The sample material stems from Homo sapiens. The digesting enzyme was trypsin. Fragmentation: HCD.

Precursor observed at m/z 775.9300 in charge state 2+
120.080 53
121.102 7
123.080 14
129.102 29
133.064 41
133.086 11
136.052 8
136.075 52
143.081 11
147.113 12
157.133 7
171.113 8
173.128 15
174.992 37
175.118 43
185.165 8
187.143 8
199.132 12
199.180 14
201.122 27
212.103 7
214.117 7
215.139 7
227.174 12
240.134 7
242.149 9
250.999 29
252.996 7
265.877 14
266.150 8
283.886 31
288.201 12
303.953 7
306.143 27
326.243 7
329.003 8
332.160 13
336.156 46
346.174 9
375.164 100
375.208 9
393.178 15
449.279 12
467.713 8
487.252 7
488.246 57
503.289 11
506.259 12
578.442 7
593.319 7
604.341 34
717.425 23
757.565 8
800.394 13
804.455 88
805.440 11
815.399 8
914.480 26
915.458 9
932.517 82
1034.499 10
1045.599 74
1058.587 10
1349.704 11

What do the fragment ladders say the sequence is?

The precursor has m/z 775.9300 and charge 2+, which gives a neutral mass of 1549.845 Da.

Reading from the C-terminal end, the y series starts at water plus a proton (19.018):
y1 175.118: +156.100 = R
y2 288.201: +113.083 = L/I
y4 503.289: +215.088 = a gap consistent with N + T, or Q + S
y5 604.341: +101.052 = T
y6 717.425: +113.084 = L/I
y7 804.455: +87.030 = S
y8 932.517: +128.062 = Q
y9 1045.599: +113.082 = L/I
From the final y ion to the full peptide (MH+): 505.25 = a gap, left open

Take a proton (1.007) as the start and read the b series from the N-terminus:
b ion 143.081: +142.074 = maybe A + A
b ion 306.143: +163.062 = Y
b ion 393.178: +87.035 = S
b ion 506.259: +113.081 = L/I

These steps get as far as (142.074 Da)YSLLQSLT(215.088 Da)LR, leaving the gaps open. Each L may be isoleucine.

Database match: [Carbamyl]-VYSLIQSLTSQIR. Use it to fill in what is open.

The gap of 142.074 is [Carbamyl]-V, calculated 142.074.
The gap of 215.088 is SQ, calculated 215.091.
Its calculated mass is 1549.846 Da, and the precursor gives 1549.845.

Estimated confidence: near certain
Identified fragments: 175.118 is y1 | 288.201 is y2 | 503.289 is y4 | 604.341 is y5 | 717.425 is y6 | 804.455 is y7 | 932.517 is y8 | 1045.599 is y9 | 143.081 is b1 | 306.143 is b2 | 393.178 is b3 | 506.259 is b4 | 375.164 is b3-H2O | 488.246 is b4-H2O | 173.128 is int. SL-CO | 187.143 is int. LT-CO | 199.180 is int. LI-CO | 201.122 is int. SL | 215.139 is int. LT | 227.174 is int. LI | 242.149 is int. IQ | 136.075 is immonium Y